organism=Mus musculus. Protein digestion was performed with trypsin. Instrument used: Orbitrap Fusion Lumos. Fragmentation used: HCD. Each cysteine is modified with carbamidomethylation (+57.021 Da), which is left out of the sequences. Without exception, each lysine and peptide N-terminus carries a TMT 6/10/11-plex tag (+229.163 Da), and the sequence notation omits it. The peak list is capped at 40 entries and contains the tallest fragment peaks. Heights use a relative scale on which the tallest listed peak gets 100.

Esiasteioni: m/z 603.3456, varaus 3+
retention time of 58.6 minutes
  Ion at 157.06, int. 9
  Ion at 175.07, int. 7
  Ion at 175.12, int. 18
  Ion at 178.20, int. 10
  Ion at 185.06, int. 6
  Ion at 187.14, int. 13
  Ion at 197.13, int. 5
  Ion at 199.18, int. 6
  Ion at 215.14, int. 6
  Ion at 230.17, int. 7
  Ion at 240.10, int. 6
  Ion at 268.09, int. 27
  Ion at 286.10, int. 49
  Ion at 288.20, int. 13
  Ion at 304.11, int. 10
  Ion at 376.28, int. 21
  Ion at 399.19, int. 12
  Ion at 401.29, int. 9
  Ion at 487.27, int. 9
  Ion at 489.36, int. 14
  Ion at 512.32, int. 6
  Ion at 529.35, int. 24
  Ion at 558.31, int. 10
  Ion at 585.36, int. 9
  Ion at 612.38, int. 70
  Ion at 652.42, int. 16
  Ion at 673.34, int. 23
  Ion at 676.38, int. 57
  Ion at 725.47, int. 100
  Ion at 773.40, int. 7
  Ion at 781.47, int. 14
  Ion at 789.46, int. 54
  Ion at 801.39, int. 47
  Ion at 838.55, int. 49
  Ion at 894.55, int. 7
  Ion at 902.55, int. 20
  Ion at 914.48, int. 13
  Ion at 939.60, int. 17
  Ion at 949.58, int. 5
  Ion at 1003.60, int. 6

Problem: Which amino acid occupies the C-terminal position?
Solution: That is lysine (K).

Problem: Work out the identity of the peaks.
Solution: 376.28 = y1; 489.36 = y2; 652.42 = y3; 781.47 = y4; 894.55 = y5; 487.27 = b3; 558.31 = b4; 673.34 = b5; 801.39 = b6; 914.48 = b7; 773.40 = a6; 230.17 = cleaved tag

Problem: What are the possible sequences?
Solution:
  GAEADQIIEYLK	0.99

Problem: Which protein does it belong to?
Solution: Aminoacyl tRNA synthase complex-interacting multifunctional protein 1 (Aimp1, P31230), residues 15 to 26.

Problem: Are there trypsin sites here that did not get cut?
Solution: No site was missed.

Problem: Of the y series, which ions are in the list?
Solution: y1, y2, y3, y4 and y5.